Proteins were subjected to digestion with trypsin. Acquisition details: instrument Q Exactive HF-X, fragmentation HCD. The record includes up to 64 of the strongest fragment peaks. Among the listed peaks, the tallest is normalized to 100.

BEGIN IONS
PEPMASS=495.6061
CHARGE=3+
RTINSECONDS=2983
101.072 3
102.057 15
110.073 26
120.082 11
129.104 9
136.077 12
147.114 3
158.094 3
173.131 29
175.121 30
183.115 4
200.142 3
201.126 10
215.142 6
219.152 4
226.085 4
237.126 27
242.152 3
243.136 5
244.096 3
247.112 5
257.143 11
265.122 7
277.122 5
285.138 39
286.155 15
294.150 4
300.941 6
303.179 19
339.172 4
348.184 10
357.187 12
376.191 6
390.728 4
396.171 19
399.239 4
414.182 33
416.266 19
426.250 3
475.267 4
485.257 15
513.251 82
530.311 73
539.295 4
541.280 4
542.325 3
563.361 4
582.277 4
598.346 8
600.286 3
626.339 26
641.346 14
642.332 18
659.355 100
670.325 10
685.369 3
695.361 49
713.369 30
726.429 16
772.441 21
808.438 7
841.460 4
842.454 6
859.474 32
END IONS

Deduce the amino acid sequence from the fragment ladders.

The precursor at m/z 495.6061 with charge 3+ has a neutral mass of 1483.796 Da.

y series, read from the C-terminus, beginning at water plus a proton (19.018):
y1 175.121: +156.103 = R
y2 303.179: +128.058 = Q
y3 416.266: +113.087 = L/I
y4 530.311: +114.045 = N
y5 659.355: +129.044 = E
y6 772.441: +113.086 = L/I
y7 859.474: +87.033 = S
Between the last y ion and the whole peptide (MH+): 625.33 = an unread stretch

Here is the b series, read from the N-terminus and starting from a proton (1.007):
b2 285.138: +284.131 = tentatively F + H, order unknown
b3 414.182: +129.044 = E
b4 513.251: +99.069 = V
b5 626.339: +113.088 = L/I
b6 713.369: +87.030 = S

That gives [gap 284.131]EVLSLENLQR; these steps do not settle the rest. Leu and Ile weigh the same, so both are written L.

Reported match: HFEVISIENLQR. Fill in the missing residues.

HF accounts for the 284.131 gap (calc. 284.127).
Calculated mass 1483.778 Da; observed 1483.796 Da.

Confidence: 99%
Explained peaks: 659.355 is y5, 513.251 is b4, 530.311 is y4, 695.361 is b6-H2O, 285.138 is b2, 414.182 is b3, 859.474 is y7, 713.369 is b6, 175.121 is y1, 173.131 is internal IS-CO, 110.073 is imm. H, 626.339 is b5, 772.441 is y6, 396.171 is b3-H2O, 303.179 is y2, 416.266 is y3, 642.332 is y5-NH3, 102.057 is imm. E, 286.155 is y2-NH3, 485.257 is a4, 641.346 is y5-H2O, 357.187 is b6²⁺, 120.082 is imm. F, 257.143 is a2, 348.184 is b6-H2O²⁺, 201.126 is internal IS, 598.346 is a5, 808.438 is b7-H2O, 842.454 is y7-NH3, 376.191 is internal FEV, 215.142 is internal IE-CO, 243.136 is internal IE, 277.122 is internal FE, 841.460 is y7-H2O, 399.239 is y3-NH3, 183.115 is internal IS-H2O, 226.085 is internal EN-H2O, 158.094 is y1-NH3, 242.152 is internal LQ, 244.096 is internal EN, 101.072 is imm. Q